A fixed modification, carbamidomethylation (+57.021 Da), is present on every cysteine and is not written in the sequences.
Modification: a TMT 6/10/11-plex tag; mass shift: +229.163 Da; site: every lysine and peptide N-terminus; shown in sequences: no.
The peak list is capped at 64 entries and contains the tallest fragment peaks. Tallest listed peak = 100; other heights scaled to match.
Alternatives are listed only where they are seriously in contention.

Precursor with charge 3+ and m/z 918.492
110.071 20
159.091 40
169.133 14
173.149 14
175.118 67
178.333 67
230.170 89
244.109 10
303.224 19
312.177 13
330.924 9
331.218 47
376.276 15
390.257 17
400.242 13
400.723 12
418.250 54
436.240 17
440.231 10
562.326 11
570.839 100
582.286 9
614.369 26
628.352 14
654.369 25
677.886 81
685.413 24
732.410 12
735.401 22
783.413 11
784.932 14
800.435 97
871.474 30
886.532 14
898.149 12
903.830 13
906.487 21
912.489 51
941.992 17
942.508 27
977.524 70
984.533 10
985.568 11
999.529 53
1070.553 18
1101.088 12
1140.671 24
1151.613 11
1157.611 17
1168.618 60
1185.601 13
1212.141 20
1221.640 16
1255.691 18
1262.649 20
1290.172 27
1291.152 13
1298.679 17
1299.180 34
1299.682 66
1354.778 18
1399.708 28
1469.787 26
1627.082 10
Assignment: TSPVADAAGWVDVDKETLQHR (very strong, 99%)
PTMs: only the fixed ones
Molecular formula: C115[13C]8H195N31[15N]2O38
Theoretical neutral mass: 2752.4550 Da
Intensity explained: 78%
Bond coverage: 19 of 20
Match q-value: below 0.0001
Protein: Sulfide:quinone oxidoreductase, mitochondrial (SQOR, Q9Y6N5)
Taxon: Homo sapiens
Neutral mass: 2752.454 Da
Residues the ladder does not order: P3-V4
Fragment matches:
- 570.839: y7^2
- 800.435: b6
- 230.170: intact tag
- 677.886: y9^2
- 977.524: y15^2
- 175.118: y1
- 1168.618: y19^2
- 418.250: b2
- 999.529: b9
- 912.489: precursor-18^3
- 331.218: b1
- 159.091: Imm-W
- 871.474: b7
- 1399.708: b12
- 942.508: b8
- 1290.172: b20^2
- 1469.787: y10
- 614.369: b4
- 654.369: y5
- 685.413: b5
- 1140.671: y7
- 735.401: y10^2
- 906.487: y13^2
- 1212.141: y20^2
- 110.071: Imm-H
- 303.224: a1
- 1354.778: y9
- 1070.553: y17^2
- 1255.691: y8
- 390.257: a2
- 941.992: y14^2
- 1157.611: b18^2
- 1221.640: b19^2
- 628.352: y8^2
- 784.932: y11^2
- 312.177: y2
- 1185.601: b10
- 400.242: b2-18
- 1101.088: b17^2
- 783.413: y6
- 562.326: y7-17^2
- 244.109: internal GW
- 440.231: y3

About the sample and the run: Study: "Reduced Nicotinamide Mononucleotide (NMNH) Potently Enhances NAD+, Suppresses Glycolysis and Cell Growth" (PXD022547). The sample comes from Homo sapiens. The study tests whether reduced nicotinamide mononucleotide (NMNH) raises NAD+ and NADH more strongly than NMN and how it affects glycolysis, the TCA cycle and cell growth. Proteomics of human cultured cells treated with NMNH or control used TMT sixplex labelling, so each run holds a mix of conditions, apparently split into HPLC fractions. The sample: material: cultured cells. The proteins had been digested by trypsin. Instrument: Orbitrap Fusion Lumos, HCD.